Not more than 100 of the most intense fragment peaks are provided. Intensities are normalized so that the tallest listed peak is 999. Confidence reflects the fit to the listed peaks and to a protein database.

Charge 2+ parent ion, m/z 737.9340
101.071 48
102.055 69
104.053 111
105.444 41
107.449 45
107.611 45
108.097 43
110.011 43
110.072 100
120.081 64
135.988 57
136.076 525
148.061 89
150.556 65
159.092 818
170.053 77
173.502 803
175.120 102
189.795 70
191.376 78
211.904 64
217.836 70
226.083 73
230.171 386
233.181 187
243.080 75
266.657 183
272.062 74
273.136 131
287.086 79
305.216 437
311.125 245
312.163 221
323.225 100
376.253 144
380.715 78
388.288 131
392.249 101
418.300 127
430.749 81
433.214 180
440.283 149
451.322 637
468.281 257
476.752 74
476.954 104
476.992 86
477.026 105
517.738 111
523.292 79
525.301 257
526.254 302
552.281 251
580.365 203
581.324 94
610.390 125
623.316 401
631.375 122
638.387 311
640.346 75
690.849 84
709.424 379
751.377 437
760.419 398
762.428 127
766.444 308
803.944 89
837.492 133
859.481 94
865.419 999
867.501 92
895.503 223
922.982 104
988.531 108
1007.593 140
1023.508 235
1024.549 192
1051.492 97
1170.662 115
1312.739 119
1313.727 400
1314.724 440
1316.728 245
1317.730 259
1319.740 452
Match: (tmtpro)-YGLAWEK(tmtpro) 99%
Modifications: a TMTpro tag on the N-terminus and a TMTpro tag on K7
Molecular formula: C58[13C]14H109N11[15N]4O17
Calculated mass: 1473.8477 Da
Error: +3.9 ppm
Intensity explained: 31%
Bonds covered: 6 of 6
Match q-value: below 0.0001
Assigned peaks: imm E (102.055), imm Y (136.076), imm W (159.092), whole tag (305.216), a1+ (440.283), y1+ (451.322), b1+ (468.281), b2+ (525.301), y2+ (580.365), a3+ (610.390), b3+ (638.387), b4+ (709.424), y3+ (766.444), b5+ (895.503), y6+ (1007.593), b6+ (1024.549)

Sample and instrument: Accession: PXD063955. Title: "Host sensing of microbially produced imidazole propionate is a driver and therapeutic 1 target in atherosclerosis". Material from Mus musculus was analysed. Digestion of the proteins employed trypsin. Setup: Orbitrap Fusion, HCD.